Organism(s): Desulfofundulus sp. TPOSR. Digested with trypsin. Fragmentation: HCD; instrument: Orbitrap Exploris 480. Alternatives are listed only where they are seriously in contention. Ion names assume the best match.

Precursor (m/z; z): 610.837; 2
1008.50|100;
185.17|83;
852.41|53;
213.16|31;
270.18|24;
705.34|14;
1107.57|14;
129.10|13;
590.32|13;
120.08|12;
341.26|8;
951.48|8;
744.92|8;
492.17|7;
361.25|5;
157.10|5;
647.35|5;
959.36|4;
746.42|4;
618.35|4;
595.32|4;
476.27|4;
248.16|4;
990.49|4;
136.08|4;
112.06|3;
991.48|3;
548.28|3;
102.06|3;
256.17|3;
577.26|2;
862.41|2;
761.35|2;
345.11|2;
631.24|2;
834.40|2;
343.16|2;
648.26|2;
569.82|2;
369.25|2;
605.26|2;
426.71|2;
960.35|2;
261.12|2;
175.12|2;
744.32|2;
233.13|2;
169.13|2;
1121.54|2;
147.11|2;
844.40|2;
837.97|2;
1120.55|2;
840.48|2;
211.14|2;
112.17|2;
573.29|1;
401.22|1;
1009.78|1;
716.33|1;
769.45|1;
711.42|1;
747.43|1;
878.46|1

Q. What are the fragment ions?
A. imm. F 120.08, y1-H2O+ 129.10, y1+ 147.11, int(VG) 157.10, a2+ 185.17, b2+ 213.16, y2+ 248.16, int(VGV) 256.17, b3+ 270.18, a4+ 341.26, int(NDL) 343.16, int(DND) 345.11, y3+ 361.25, b4+ 369.25, y7++ 426.71, y4+ 476.27, int(FDND) 492.17, y5-NH3+ 573.29, y5+ 590.32, y6+ 705.34, y7-H2O+ 834.40, y7+ 852.41, y8+ 951.48, y9-H2O+ 990.49, y9-NH3+ 991.48, y9+ 1008.50, y10+ 1107.57

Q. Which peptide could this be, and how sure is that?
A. IVGVFDNDLTK, probability 90%

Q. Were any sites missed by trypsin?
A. No missed sites.